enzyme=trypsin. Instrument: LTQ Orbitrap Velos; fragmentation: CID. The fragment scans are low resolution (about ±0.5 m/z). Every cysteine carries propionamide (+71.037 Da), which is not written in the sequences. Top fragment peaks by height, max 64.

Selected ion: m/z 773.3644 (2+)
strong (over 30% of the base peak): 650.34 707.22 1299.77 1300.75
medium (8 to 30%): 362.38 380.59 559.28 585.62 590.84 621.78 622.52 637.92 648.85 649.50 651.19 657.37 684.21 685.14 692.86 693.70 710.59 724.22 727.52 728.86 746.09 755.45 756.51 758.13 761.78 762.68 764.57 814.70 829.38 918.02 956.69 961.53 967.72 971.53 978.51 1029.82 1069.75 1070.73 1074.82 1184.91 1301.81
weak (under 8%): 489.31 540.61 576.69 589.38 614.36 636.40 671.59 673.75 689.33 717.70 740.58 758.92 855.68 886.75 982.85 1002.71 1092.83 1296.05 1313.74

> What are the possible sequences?
AVDWIFSHIDDLD (confidence 99%)

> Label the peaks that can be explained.
362.38 (y3); 585.62 (b5); 650.34 (b11++); 707.22 (b12++); 727.52 (y6); 764.57 (parent-H2O++); 814.70 (y7); 956.69 (b8); 961.53 (y8); 1069.75 (b9); 1070.73 (b9 isotope); 1074.82 (y9); 1184.91 (b10); 1299.77 (b11); 1300.75 (b11 isotope)

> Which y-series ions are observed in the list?
y3, y6, y7, y8 and y9.